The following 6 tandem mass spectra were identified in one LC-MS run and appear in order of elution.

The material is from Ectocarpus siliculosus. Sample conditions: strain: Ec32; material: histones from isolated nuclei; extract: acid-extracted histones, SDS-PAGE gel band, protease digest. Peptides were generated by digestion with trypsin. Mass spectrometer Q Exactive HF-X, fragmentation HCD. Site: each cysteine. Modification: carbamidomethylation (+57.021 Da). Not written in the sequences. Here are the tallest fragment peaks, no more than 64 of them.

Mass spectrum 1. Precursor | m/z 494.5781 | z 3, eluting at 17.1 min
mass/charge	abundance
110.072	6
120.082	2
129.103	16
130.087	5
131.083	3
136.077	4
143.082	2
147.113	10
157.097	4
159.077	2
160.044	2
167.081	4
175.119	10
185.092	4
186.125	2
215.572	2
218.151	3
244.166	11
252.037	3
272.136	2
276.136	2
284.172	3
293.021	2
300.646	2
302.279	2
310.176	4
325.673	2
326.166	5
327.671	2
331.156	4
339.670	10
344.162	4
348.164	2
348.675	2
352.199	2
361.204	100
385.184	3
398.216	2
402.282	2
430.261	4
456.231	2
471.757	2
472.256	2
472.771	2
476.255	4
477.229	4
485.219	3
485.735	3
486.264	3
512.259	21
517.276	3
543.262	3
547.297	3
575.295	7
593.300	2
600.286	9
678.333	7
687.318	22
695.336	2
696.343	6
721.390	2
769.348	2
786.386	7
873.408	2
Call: RSPGNPSVSGSGHSR
Confidence: secure, 99%
Peak assignments: 110.07 (immonium H), 175.12 (y1+), 272.14 (y5++), 300.65 (y6++), 339.67 (b7-H2O++), 344.16 (y7++), 348.68 (b7++), 385.18 (y8-NH3++), 398.22 (b4+), 456.23 (y4+), 477.23 (y10-NH3++), 485.74 (y10++), 512.26 (b5+), 543.26 (y5+), 600.29 (y6+), 678.33 (b7-H2O+), 687.32 (y7+), 696.34 (b7+), 786.39 (y8+)

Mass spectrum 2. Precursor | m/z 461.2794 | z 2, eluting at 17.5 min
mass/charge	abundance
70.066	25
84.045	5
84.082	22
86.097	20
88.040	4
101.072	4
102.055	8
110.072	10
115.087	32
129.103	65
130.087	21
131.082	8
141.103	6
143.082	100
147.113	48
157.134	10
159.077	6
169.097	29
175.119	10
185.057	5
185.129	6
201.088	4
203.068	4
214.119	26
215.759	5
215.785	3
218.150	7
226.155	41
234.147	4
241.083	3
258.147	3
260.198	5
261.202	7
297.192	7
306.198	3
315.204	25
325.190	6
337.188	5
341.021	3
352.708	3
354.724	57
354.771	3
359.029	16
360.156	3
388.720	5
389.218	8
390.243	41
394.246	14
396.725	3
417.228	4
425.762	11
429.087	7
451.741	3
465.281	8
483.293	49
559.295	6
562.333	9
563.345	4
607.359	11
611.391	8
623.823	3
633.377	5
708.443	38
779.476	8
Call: AAAPKPAPAK
Confidence: secure, 99%
Peak assignments: 70.07 (immonium P), 84.08 (immonium K-NH3), 115.09 (a2+), 129.10 (y1-H2O+), 130.09 (y1-NH3+), 141.10 (internal-AP-CO), 143.08 (b2+), 147.11 (y1+), 169.10 (internal-AP), 214.12 (b3+), 218.15 (y2+), 226.16 (internal-PK), 297.19 (y3-H2O+), 306.20 (y6++), 315.20 (y3+), 337.19 (internal-PAPA), 352.71 (b8++), 354.72 (y7++), 390.24 (y8++), 394.25 (internal-APKP), 425.76 (y9++), 483.29 (y5+), 562.33 (internal-PKPAPA), 607.36 (b7+), 611.39 (y6+), 708.44 (y7+), 779.48 (y8+)

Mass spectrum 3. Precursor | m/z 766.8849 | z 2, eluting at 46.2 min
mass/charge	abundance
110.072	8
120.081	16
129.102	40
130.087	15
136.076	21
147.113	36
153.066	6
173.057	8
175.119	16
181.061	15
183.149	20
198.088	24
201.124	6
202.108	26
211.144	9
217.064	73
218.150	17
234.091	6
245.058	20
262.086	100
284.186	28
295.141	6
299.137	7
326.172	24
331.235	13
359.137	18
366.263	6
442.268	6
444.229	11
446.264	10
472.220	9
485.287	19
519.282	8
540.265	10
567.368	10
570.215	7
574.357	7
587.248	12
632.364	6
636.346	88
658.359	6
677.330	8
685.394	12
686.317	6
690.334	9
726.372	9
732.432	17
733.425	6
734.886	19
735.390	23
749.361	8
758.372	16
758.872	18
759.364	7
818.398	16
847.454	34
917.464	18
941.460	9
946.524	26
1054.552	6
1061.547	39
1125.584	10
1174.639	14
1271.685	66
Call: M(+15.99)NPLDVDSAKDLAK
Confidence: secure, 99%
Peak assignments: 129.10 (y1-H2O+), 130.09 (y1-NH3+), 147.11 (y1+), 183.15 (internal-PL-CO), 198.09 (b2-CH4SO+), 201.12 (y2-NH3+), 211.14 (internal-PL), 218.15 (y2+), 234.09 (a2+), 245.06 (b2-NH3+), 262.09 (b2+), 295.14 (b3-CH4SO+), 326.17 (internal-PLD), 331.24 (y3+), 359.14 (b3+), 444.23 (a4+), 446.26 (y4+), 472.22 (b4+), 540.27 (internal-PLDVD), 574.36 (y5+), 587.25 (b5+), 636.35 (y12++), 686.32 (b6+), 732.43 (y7+), 734.89 (precursor-CH4SO++), 735.39 (precursor-CH4SO++ 13C), 758.37 (precursor-NH3++), 758.87 (precursor-NH3++ 13C), 847.45 (y8+), 946.52 (y9+), 1061.55 (y10+), 1174.64 (y11+), 1271.69 (y12+)

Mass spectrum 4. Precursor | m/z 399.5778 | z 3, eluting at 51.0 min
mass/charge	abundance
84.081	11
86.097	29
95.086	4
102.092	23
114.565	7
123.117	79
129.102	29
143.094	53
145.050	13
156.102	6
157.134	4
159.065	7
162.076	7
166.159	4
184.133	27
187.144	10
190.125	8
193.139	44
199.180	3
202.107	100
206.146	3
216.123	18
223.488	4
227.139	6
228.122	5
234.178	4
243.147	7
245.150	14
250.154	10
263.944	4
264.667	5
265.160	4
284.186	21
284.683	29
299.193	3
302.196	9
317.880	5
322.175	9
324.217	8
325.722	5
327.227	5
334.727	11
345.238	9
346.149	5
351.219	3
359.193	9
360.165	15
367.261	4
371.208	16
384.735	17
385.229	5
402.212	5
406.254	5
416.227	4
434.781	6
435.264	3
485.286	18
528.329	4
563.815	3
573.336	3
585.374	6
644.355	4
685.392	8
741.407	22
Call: ITLKPPQLMR
Confidence: probable, 90%
Peak assignments: 84.08 (immonium K-NH3), 86.10 (immonium L/I), 187.14 (a2+), 325.72 (b6++), 371.21 (y6++), 402.21 (y3-NH3+), 644.36 (y5+), 741.41 (y6+)

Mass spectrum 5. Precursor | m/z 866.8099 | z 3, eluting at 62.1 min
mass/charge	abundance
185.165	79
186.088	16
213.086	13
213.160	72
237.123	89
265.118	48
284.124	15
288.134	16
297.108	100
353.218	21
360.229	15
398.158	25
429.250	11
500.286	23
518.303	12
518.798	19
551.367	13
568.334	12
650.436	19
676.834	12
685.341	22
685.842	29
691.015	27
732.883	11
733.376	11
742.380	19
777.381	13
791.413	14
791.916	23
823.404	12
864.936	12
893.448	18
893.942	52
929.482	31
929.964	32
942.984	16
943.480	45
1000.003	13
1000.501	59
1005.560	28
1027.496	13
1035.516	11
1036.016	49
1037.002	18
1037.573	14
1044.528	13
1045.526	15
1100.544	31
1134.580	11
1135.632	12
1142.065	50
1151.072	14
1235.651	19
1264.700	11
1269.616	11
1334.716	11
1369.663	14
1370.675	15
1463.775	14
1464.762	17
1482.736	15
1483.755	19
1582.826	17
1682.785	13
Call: RAPIIVTGNNVEVTEPLKEYVEK
Confidence: probable, 90%
Peak assignments: 518.80 (b10++), 551.37 (b5+), 568.33 (b11++), 650.44 (b6+), 1005.56 (y8+), 1235.65 (y10+), 1264.70 (b12+), 1334.72 (y11+), 1463.78 (y12+)

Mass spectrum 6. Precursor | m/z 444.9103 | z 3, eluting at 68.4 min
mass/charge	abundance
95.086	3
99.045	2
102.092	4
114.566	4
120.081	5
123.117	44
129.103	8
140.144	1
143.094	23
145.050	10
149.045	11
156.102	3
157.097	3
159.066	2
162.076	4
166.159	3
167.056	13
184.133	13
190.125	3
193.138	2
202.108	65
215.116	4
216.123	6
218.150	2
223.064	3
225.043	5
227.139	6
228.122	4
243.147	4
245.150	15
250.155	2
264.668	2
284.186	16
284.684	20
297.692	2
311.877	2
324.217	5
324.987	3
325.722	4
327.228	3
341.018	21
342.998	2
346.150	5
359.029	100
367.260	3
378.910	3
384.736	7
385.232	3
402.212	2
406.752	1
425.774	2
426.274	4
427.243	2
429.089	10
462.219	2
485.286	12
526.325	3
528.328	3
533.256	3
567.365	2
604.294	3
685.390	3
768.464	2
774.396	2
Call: GVVGVFGLAADEAK
Confidence: probable, 90%
Peak assignments: 120.08 (immonium F), 129.10 (a2+), 157.10 (b2+), 218.15 (y2+), 462.22 (y4+), 533.26 (y5+), 604.29 (y6+), 774.40 (y8+)